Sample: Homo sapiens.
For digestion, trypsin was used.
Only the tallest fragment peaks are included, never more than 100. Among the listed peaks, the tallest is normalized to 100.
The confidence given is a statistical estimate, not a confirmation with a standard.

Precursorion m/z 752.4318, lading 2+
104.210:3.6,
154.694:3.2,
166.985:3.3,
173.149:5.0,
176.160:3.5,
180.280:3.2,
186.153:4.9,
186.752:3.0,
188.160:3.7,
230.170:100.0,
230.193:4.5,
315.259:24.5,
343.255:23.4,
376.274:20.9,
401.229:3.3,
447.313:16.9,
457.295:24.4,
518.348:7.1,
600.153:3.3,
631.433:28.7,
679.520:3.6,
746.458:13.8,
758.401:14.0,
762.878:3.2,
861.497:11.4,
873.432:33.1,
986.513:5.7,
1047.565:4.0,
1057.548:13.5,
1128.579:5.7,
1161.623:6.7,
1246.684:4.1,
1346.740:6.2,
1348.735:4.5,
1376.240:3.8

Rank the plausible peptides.
(tmt)-INWDDLAAK(tmt) (0.99)

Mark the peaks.
  230.170 whole tag
  315.259 a(1)
  343.255 b(1)
  376.274 y(1)
  447.313 y(2)
  457.295 b(2)
  518.348 y(3)
  631.433 y(4)
  746.458 y(5)
  758.401 b(4)
  861.497 y(6)
  873.432 b(5)
  986.513 b(6)
  1047.565 y(7)
  1057.548 b(7)
  1128.579 b(8)
  1161.623 y(8)

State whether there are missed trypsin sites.
No missed cleavages.

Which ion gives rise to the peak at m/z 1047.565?
m/z 1047.565 is identified as y(7), representing the last 7 residues (WDDLAAK), charge 1+.